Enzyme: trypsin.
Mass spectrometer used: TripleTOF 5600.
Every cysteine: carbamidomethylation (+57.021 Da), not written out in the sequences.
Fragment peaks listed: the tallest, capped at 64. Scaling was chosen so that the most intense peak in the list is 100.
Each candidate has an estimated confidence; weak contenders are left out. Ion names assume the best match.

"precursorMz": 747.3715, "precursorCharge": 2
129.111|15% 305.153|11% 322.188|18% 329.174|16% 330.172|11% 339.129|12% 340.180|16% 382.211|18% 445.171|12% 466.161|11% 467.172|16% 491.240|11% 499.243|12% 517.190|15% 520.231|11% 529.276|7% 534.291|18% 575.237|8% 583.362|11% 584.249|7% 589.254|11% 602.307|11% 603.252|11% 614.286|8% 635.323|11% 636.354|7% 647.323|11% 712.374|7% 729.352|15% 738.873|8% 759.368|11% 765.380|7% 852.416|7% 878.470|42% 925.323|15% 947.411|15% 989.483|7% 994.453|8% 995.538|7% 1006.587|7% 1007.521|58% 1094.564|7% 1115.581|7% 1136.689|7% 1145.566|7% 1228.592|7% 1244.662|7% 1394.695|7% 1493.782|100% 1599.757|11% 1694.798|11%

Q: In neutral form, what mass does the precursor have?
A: That works out to 1492.728 Da: (m/z − 1.00728) × 2.

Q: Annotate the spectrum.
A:
  1007.521 y8
  878.470 y7
  322.188 y2
  738.873 precursor-17^2
  636.354 y5
  765.380 y6
  1394.695 y12

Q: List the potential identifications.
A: VGSDKELENSLFR [99%]

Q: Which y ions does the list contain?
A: y2, y5, y6, y7, y8 and y12.

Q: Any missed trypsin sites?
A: The count is 1, after K5.